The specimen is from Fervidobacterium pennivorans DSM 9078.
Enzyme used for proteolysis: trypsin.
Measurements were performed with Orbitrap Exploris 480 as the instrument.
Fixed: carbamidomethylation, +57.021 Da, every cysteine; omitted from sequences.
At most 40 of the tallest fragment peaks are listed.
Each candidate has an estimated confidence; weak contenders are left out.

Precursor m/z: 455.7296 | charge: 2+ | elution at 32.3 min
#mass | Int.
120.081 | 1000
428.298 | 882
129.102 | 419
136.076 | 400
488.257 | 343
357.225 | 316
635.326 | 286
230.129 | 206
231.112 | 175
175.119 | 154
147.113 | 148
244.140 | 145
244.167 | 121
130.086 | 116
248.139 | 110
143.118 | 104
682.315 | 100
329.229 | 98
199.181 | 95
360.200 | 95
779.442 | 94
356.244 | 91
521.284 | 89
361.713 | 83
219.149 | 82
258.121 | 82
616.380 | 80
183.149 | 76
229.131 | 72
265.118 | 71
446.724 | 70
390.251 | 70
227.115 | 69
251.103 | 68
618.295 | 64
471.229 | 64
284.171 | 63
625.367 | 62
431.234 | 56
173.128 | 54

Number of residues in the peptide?
Number of residues: 8.

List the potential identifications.
1) QFFGAARN - 0.99

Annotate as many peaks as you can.
| m/z | ion |
|---|---|
| 360.200 | y3 |
| 431.234 | y4 |
| 488.257 | y5 |
| 635.326 | y6 |
| 471.229 | y5-NH3 |
| 618.295 | y6-NH3 |
| 258.121 | b2-H2O |
| 248.139 | a2 |
| 446.724 | parent-H2O²⁺ |
| 120.081 | F immonium |